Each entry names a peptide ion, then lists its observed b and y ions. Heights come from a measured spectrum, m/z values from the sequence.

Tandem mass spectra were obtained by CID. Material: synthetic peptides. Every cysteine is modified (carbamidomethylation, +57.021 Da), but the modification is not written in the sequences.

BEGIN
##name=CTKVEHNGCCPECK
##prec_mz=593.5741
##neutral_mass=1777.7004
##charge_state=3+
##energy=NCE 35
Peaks
218.597:9% y3²⁺
262.086:10% b2
267.123:3% y4²⁺
307.143:71% y2
347.138:5% y5²⁺
378.179:29% b6²⁺
390.181:14% b3
427.154:20% y6²⁺
435.200:48% b7²⁺
436.186:12% y3
455.664:16% y7²⁺
463.711:31% b8²⁺
512.686:29% y8²⁺
533.239:99% y4
543.726:45% b9²⁺
618.292:16% b5
623.742:24% b10²⁺
645.737:20% y10²⁺
693.269:54% y5
695.271:28% y11²⁺
736.789:100% b12²⁺
755.350:54% b6
759.318:70% y12²⁺
809.842:21% y13²⁺
816.805:38% b13²⁺
853.300:26% y6
869.393:11% b7
910.322:45% y7
926.415:4% b8
1024.365:32% y8
END

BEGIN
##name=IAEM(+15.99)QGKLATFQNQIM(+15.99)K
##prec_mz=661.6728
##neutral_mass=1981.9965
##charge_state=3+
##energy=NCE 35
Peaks
204.120:1% y3²⁺
268.149:7% y4²⁺
294.148:14% y2
314.171:6% b3
325.171:4% y5²⁺
389.200:6% y6²⁺
407.232:19% y3
444.236:15% b8²⁺
461.206:19% b4
462.734:14% y7²⁺
479.755:34% b9²⁺
513.258:34% y8²⁺
530.279:24% b10²⁺
535.291:19% y4
589.265:22% b5
603.813:13% b11²⁺
605.318:32% y10²⁺
649.334:100% y5
669.366:3% y11²⁺
697.877:14% y12²⁺
724.864:10% b13²⁺
761.906:16% y13²⁺
774.381:11% b7
777.392:44% y6
788.893:28% b14²⁺
835.424:24% y14²⁺
845.435:32% b15²⁺
887.466:12% b8
899.945:28% y15²⁺
918.953:33% b16²⁺
924.461:30% y7
935.464:20% y16²⁺
958.503:21% b9
1025.508:23% y8
1059.550:13% b10
1096.546:6% y9
1334.677:1% b12
1337.725:1% y11
1576.779:1% b14
END

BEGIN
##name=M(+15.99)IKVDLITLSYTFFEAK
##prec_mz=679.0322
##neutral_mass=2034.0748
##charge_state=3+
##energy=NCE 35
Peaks
218.150:9% y2
261.127:1% b2
302.162:2% b5²⁺
321.168:1% y5²⁺
347.193:16% y3
358.704:2% b6²⁺
389.222:2% b3
415.246:7% b7²⁺
453.224:4% y7²⁺
465.770:30% b8²⁺
488.290:3% b4
494.261:34% y4
496.740:4% y8²⁺
522.312:23% b9²⁺
553.282:19% y9²⁺
565.828:100% b10²⁺
603.317:2% b5
603.806:33% y10²⁺
641.329:53% y5
647.360:9% b11²⁺
660.348:11% y11²⁺
697.884:38% b12²⁺
716.401:17% b6
742.377:72% y6
771.418:10% b13²⁺
774.403:1% y13²⁺
829.485:36% b7
844.952:37% b14²⁺
905.440:80% y7
909.473:37% b15²⁺
930.533:23% b8
944.992:25% b16²⁺
992.472:80% y8
1043.617:4% b9
1105.556:11% y9
1130.649:3% b10
1206.604:5% y10
1293.712:1% b11
END